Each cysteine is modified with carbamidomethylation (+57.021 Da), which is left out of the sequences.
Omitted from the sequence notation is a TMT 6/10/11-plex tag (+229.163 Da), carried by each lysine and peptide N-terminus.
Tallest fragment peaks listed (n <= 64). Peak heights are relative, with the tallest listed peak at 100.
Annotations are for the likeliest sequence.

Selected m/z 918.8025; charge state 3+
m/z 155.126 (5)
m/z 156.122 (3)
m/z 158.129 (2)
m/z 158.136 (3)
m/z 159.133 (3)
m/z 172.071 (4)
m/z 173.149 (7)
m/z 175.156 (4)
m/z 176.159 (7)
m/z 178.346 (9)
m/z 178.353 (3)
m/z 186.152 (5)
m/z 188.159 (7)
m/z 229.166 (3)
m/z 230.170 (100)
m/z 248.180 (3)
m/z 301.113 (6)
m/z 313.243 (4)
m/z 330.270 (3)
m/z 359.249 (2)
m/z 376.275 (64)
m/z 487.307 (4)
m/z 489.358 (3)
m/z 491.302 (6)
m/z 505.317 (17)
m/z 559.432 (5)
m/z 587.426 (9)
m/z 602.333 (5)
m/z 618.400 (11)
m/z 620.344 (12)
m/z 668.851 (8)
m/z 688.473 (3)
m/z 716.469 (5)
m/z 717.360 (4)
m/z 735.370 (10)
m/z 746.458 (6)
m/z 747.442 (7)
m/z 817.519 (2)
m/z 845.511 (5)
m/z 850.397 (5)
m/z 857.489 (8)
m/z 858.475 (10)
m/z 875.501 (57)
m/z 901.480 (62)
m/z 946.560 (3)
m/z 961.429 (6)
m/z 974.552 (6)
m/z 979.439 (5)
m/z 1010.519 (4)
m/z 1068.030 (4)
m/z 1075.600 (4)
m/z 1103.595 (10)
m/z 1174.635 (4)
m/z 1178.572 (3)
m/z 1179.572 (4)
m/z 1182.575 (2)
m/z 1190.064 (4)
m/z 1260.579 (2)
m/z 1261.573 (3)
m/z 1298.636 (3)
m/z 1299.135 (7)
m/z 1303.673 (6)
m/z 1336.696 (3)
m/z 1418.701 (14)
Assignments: 230.170 intact tag, 359.249 y1-NH3, 376.275 y1, 491.302 y2, 559.432 a1, 587.426 b1, 602.333 y3-H2O, 620.344 y3, 668.851 y7++, 688.473 a2, 716.469 b2, 717.360 y4-H2O, 735.370 y4, 817.519 a3, 845.511 b3, 850.397 y5, 946.560 a4, 961.429 y6-H2O, 974.552 b4, 979.439 y6, 1010.519 b11++, 1068.030 b12++, 1075.600 a5, 1103.595 b5, 1174.635 b6, 1190.064 b14++, 1303.673 b7, 1336.696 y7, 1418.701 b8
Proposed peptide: KEEEEAEDKEDDEDK
Probability: 99%
PTMs: only the fixed ones
Mass error: -1.7 ppm
Matched intensity: 52%
Source protein: Calreticulin (CALR, P27797)
Position in protein: 377-391
Organism: Homo sapiens
Precursor neutral mass: 2753.386 Da

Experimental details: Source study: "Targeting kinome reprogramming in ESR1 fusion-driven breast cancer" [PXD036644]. Species listed for the study: Homo sapiens and Mus musculus. Sample conditions: material: patient-derived xenograft tumor; clinical group: ER-positive breast cancer; fraction: 04. Proteins were cut into peptides with trypsin. The measurements used LTQ Orbitrap as the mass spectrometer and HCD for fragmentation.